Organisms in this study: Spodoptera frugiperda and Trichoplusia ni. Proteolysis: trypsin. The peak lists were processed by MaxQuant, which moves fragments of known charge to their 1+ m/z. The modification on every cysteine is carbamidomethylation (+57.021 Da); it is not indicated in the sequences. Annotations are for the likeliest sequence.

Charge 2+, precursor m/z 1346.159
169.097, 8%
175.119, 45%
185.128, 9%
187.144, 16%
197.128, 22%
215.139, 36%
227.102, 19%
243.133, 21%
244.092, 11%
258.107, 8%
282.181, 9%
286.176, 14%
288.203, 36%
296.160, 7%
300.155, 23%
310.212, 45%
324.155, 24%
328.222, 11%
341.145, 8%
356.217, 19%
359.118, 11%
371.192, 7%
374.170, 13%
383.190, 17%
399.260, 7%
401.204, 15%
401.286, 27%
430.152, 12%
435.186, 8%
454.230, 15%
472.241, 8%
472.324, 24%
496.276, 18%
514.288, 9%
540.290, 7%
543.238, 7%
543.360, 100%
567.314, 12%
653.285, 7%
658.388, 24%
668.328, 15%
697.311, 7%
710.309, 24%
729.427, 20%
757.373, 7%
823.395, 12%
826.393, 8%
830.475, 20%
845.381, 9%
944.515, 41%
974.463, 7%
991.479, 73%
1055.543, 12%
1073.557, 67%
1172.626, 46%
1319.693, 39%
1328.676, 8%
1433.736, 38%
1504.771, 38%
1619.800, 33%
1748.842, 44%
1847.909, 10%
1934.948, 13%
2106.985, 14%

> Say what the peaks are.
175.119,y_1 +R
288.203,y_2 +L
401.286,y_3 +I
472.324,y_4 +A
543.360,y_5 +A
658.388,y_6 +D
729.427,y_7 +A
830.475,y_8 +T
944.515,y_9 +N
1073.557,y_10 +E
1172.626,y_11 +V
1319.693,y_12 +F
1433.736,y_13 +N
1504.771,y_14 +A
1619.800,y_15 +D
1748.842,y_16 +E
1847.909,y_17 +V
1934.948,y_18 +S
2106.985,y_20 +GD
215.139,b_2 +LT
328.222,b_3 +L
399.260,b_4 +A
514.288,b_5 +D
757.373,b_8 +AGD
1055.543,y_10-H2O
197.128,b_2-H2O
310.212,b_3-H2O
496.276,b_5-H2O
567.314,b_6-H2O
826.393,b_9-H2O
187.144,a_2
185.128,internal LA
244.092,internal EN
258.107,internal ADA
286.176,internal TLA
300.155,internal LAD
359.118,internal DAGD
371.192,internal LADA
401.204,internal TLAD

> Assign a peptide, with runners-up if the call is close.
{"LTLADAGDSVEDANFVENTADAAILR": "99%"}

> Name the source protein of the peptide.
leucine--tRNA ligase (SFRICE_013336, A0A2H1W166, Spodoptera frugiperda), residues 746 to 771 (shared; other genes: 2).

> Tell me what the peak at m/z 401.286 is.
Ion: y_3. m/z: 401.286. Corresponds to the last 3 residues (ILR), charge 1+.

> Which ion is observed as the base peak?
That's y_5 at m/z 543.360, in other words the last 5 residues (AAILR), charge 1+.

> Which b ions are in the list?
b2, b3, b4, b5 and b8.